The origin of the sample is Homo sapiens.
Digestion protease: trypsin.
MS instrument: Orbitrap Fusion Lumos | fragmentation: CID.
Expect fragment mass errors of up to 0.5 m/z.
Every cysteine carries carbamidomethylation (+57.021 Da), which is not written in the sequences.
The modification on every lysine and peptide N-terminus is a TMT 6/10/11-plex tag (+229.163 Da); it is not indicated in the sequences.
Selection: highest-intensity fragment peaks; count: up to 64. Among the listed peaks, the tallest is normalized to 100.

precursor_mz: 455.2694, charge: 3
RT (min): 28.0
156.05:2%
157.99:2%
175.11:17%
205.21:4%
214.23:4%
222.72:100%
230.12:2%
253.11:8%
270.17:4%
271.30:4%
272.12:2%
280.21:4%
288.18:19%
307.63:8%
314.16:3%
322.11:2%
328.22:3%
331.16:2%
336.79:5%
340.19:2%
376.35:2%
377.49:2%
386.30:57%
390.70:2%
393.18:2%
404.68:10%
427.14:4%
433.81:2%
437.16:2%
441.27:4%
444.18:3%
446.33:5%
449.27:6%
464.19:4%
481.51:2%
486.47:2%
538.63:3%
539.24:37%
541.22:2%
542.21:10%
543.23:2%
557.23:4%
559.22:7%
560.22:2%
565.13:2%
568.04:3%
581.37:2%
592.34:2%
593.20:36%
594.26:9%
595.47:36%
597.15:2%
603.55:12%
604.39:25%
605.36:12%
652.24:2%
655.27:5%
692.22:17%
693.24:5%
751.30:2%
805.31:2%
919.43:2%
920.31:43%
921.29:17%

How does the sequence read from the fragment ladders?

For the precursor at m/z 455.2694 in charge state 3+, the neutral mass is 1362.786 Da.

y series, read from the C-terminus, starting from water plus a proton (19.018):
y1 175.11: +156.09 = R
y2 331.16: +156.05 = R
y3 444.18: +113.02 = L/I
y4 559.22: +115.04 = D
Interval from the last y ion to the full peptide (MH+): 804.57 = a gap of unknown composition

From the N-terminus, the b series, with one proton (1.007) as its origin:
b1 393.18: +392.17 = Y with the terminal +229.16
b2 464.19: +71.01 = A
b3 593.20: +129.01 = E
b4 692.22: +99.02 = V
b5 805.31: +113.09 = L/I
b6 920.31: +115.00 = D
Step from the final b ion to the whole peptide (MH+ - H2O): 425.47 = a gap of unknown composition

Result: YAEVLDLRR, 1362.782 Da (calculated). These steps cannot tell L from I.

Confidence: 0.99
Peak annotations: 222.72 y3^2+ | 386.30 y6^2+ | 920.31 b6 | 595.47 b8^2+ | 593.20 b3 | 692.22 b4 | 175.11 y1 | 921.29 b6 isotope | 542.21 y4-NH3 | 594.26 b3 isotope | 559.22 y4 | 336.79 y5^2+ | 693.24 b4 isotope | 427.14 y3-NH3 | 464.19 b2 | 280.21 y4^2+ | 314.16 y2-NH3 | 444.18 y3 | 393.18 b1 | 486.47 y8^2+ | 565.13 a3 | 331.16 y2 | 560.22 y4 isotope | 805.31 b5 | 543.23 y4-NH3 isotope